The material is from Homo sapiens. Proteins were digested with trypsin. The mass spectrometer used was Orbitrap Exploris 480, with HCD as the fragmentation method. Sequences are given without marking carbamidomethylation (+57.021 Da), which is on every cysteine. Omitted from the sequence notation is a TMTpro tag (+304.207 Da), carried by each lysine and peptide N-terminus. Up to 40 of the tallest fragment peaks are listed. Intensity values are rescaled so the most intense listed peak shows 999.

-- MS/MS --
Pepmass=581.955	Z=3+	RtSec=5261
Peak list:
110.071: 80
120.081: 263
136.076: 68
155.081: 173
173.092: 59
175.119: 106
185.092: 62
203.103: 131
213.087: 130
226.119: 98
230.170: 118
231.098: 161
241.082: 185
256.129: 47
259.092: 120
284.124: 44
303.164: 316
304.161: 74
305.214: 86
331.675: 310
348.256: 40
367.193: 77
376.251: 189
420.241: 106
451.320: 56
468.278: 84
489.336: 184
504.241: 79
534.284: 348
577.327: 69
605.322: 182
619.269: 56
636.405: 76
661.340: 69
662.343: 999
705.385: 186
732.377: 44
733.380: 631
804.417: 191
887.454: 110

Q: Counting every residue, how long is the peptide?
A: The peptide is 12 residues long.

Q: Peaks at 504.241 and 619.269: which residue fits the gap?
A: The separation is 115.028, consistent with aspartate (D) at residue mass 115.027.

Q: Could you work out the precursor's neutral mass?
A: 1742.843 Da; that is (m/z − 1.00728) times 3.

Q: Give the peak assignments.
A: {"y1": 175.119, "y2": 304.161, "y4": 504.241, "y5": 619.269, "b1": 376.251, "b2": 489.336, "b3": 636.405, "a1": 348.256, "F immonium": 120.081, "Y immonium": 136.076, "cleaved tag": 305.214}

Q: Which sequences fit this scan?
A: {"AIFPDNYDAEER": "99%"}

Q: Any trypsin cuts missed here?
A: No, none.

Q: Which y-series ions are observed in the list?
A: y1, y2, y4 and y5.

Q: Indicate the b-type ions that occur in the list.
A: b1, b2 and b3.

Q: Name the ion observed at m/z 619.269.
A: That's y5 at m/z 619.269, in other words the last 5 residues (DAEER), charge 1+.